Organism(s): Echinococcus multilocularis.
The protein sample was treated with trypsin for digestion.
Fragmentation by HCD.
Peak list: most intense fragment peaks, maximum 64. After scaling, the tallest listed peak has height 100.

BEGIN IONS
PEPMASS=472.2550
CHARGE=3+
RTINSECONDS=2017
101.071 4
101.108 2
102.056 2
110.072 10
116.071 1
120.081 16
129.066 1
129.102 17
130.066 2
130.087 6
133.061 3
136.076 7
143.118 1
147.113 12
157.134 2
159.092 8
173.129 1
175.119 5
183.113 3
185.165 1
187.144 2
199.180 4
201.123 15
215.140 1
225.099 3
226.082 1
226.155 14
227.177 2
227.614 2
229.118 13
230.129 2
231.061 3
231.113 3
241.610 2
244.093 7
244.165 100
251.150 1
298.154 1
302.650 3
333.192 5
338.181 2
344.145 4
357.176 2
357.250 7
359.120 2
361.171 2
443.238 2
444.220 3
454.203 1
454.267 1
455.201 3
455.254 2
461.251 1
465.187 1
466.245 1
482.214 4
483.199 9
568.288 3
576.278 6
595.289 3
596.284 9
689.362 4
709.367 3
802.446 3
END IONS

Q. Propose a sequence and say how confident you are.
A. QFSHLLIDQWK
P(correct): 99%
Other candidates: none

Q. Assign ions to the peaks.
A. 129.102 is y1-H2O; 120.081 is imm(F); 147.113 is y1; 110.072 is imm(H); 483.199 is b4-NH3; 596.284 is b5-NH3; 159.092 is imm(W); 576.278 is y4; 130.087 is y1-NH3; 333.192 is y2; 482.214 is b4-H2O; 101.071 is a1; 689.362 is y5; 709.367 is b6-NH3; 444.220 is y3-NH3; 802.446 is y6; 338.181 is internal SHL; 357.176 is internal IDQ; 443.238 is y3-H2O; 241.610 is b4-H2O++; 101.108 is imm(K); 461.251 is y3; 298.154 is b5-H2O++

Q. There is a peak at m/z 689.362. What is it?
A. m/z 689.362: y5, the last 5 residues (IDQWK), charge 1+.

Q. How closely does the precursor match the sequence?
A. Since the calculated m/z is 472.2541, the error works out to +1.9 ppm.

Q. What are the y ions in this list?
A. y1, y2, y3, y4, y5 and y6.

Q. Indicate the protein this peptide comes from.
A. Exocyst complex component (EmuJ_000301200, A0A068XT56), residues 494 to 504.